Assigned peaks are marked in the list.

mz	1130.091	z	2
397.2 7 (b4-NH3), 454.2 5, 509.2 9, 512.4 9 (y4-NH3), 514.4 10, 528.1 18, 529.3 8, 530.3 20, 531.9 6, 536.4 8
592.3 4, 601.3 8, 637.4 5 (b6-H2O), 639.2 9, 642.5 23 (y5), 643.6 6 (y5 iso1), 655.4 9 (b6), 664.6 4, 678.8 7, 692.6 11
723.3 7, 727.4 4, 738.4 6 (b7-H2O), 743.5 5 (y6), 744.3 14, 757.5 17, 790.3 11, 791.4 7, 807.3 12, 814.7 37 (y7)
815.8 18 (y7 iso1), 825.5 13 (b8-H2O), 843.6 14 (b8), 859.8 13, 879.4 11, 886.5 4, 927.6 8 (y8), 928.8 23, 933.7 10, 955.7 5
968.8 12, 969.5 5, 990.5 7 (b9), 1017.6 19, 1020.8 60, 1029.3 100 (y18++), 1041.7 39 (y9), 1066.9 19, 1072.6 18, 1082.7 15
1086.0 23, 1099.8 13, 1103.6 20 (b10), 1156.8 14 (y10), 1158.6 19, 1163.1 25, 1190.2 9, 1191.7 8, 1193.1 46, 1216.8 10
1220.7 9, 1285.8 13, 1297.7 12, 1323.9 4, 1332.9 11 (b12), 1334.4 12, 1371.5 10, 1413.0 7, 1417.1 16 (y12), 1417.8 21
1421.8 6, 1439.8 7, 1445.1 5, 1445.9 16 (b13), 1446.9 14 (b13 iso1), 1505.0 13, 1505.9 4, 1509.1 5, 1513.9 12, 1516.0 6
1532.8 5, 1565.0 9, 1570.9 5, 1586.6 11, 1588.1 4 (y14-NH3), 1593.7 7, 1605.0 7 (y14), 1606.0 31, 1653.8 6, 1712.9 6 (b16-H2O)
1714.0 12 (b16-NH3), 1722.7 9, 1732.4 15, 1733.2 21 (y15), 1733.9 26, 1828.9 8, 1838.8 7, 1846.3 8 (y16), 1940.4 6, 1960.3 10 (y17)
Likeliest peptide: DSPNIQTSFLDNIATLNIFK[+8.0142]
Posterior probability: 0.99
Monoisotopic mass: 2258.1674 Da
Matched intensity: 35%
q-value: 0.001
Protein: Titin (Ttn, A2ASS6)
Residues: 8987-9006
Species: Mus musculus
Neutral mass: 2258.167 Da
Order not fixed by the main ion series: D1-S2, T7-S8, L16-K20

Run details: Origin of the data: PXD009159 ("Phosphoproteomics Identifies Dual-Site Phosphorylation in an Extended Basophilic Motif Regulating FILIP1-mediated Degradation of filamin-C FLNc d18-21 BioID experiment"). Sample origin: Mus musculus. The sample: strain: C2; material: myotubes; treatment: electrical pulse stimulation 4 h; time: differentiation day 4; extract: streptavidin pull-down of biotinylated proteins; mixed conditions: BirA* control, BirA*-FLNc d18-21 with biotin, BirA*-FLNc d18-21 without biotin. The protease used was trypsin. The spectra were recorded on LTQ Orbitrap Elite. Fragment masses are of low resolution, good to about 0.5 m/z.